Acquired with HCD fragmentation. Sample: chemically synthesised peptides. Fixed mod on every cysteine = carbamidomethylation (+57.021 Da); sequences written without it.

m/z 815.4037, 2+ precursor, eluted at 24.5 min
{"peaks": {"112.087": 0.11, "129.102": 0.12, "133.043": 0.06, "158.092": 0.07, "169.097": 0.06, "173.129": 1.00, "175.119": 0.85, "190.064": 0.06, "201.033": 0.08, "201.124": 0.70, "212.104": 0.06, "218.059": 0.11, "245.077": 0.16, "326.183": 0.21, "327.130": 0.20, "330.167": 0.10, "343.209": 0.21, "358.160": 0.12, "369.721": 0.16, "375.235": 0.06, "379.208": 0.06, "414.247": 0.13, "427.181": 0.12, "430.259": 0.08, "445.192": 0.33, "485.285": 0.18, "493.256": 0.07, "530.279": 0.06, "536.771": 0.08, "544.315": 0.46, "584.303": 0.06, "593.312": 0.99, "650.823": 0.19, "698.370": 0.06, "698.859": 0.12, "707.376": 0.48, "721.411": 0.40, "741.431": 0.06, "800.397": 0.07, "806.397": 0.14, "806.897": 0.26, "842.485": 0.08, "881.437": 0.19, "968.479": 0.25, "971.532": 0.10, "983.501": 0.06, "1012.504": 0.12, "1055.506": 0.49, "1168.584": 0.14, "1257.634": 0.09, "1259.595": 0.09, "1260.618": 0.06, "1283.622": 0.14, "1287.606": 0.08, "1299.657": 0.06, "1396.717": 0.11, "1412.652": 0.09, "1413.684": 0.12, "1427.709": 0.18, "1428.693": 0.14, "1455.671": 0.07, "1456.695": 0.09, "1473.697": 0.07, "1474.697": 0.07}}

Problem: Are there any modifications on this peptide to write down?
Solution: Modifications to report: none.

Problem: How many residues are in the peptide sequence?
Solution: 15 residues long.

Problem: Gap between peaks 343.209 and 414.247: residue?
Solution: Gap: 71.038 | Match: alanine (A) | Residue mass: 71.037

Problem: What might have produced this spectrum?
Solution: SLEDLSSCPRAAPAR [high, 99%]

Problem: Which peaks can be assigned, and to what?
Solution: 173.13 is a2, 593.31 is y11^2, 175.12 is y1, 201.12 is b2, 1055.51 is y10-17, 721.41 is y7-17, 445.19 is b4, 806.90 is precursor-17^2, 968.48 is y9-17, 326.18 is y3-17, 343.21 is y3, 881.44 is y8-17, 650.82 is y12^2, 485.29 is y5, 245.08 is internal ED, 369.72 is y7^2, 806.40 is precursor-18^2, 1168.58 is y11-17, 1283.62 is y12-17, 414.25 is y4, 358.16 is internal LED, 427.18 is b4-18, 112.09 is imm. R-17, 330.17 is b3, 1412.65 is y13-17, 1287.61 is b12, 536.77 is y10^2, 158.09 is y1-17, 493.26 is y9^2, 133.04 is imm. C(cam), 169.10 is internal AP, 584.30 is y11-18^2

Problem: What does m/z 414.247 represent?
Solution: Ion y4 is the peak at m/z 414.247: the last 4 residues (APAR), charge 1+.

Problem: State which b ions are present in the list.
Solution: b2, b3, b4 and b12.

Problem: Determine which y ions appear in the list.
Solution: y1, y3, y4, y5, y7, y9, y10, y11 and y12.